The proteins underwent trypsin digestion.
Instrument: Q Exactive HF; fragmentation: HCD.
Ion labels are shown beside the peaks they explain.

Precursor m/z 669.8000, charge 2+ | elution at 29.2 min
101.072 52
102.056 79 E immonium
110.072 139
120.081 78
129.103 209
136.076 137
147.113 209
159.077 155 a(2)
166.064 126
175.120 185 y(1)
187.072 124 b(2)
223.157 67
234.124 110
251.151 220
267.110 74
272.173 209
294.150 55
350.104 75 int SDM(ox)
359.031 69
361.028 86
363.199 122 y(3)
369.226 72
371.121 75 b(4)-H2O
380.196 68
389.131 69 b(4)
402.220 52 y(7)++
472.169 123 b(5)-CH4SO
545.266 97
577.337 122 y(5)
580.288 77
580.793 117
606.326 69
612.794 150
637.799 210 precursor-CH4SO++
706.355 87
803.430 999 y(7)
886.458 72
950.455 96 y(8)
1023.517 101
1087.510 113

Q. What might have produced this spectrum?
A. N(deam)ASDM(ox)PETITSR
Reliability: very high

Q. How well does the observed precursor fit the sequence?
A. A theoretical m/z of 669.7957 puts the error at +6.4 ppm.

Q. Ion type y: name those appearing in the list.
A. y1, y3, y5, y7 and y8.

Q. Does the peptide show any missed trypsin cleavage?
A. Zero.